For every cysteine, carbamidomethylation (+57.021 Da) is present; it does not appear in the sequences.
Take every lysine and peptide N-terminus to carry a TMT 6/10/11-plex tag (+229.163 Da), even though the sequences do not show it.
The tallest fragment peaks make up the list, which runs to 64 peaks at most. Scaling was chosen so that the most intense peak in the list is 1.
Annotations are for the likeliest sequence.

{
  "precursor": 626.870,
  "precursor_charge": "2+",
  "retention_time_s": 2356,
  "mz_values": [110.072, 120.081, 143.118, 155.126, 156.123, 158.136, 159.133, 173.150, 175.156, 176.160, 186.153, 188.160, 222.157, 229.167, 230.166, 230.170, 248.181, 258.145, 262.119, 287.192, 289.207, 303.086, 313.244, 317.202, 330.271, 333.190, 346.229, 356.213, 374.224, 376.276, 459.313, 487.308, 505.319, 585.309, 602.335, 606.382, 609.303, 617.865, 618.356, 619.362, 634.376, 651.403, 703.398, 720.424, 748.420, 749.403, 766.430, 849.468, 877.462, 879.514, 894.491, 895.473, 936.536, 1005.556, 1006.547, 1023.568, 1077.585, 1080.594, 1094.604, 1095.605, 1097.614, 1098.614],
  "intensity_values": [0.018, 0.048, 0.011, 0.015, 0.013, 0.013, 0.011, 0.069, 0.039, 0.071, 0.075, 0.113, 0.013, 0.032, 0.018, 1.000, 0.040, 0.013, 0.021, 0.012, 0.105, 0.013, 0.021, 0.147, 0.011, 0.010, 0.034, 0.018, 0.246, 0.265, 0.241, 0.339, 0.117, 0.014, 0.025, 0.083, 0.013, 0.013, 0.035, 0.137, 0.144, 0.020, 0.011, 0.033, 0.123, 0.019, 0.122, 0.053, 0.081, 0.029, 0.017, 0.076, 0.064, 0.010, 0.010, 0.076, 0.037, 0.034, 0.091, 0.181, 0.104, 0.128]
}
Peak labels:
- y1, 376.276
- y2, 505.319
- y3, 619.362
- y4, 766.430
- y5, 879.514
- y6, 936.536
- b1, 317.202
- b2, 374.224
- b3, 487.308
- b4, 634.376
- b5, 748.420
- b6, 877.462
- y3-NH3, 602.335
- y4-NH3, 749.403
- b2-H2O, 356.213
- a1, 289.207
- a2, 346.229
- a3, 459.313
- a4, 606.382
- a5, 720.424
- a6, 849.468
- parent-H2O++, 617.865
- parent-NH3++, 618.356
- int. FN, 262.119
- Imm-F, 120.081
- whole tag, 230.170
Top hit: SGLFNEK
Probability: 0.99
Share of listed intensity explained: 71%; Cleavages seen: 6 of 6; Protein match: S-antigen protein (PF10_0343, Q03400); Neutral mass: 1251.725 Da; Order not fixed by the main ion series: none

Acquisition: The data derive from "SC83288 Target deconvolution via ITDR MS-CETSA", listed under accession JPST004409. organism=Plasmodium falciparum. Recorded for this sample: run type: fraction series; material: live cells; treatment: SC83288 dose series and vehicle (DMSO); thermal challenge temperature: 37 °C; TMT channels: 10-point SC83288 concentration range and DMSO; fraction: 8. The peptides result from digestion with trypsin. For these measurements the instrument was Q Exactive and fragmentation was done by HCD.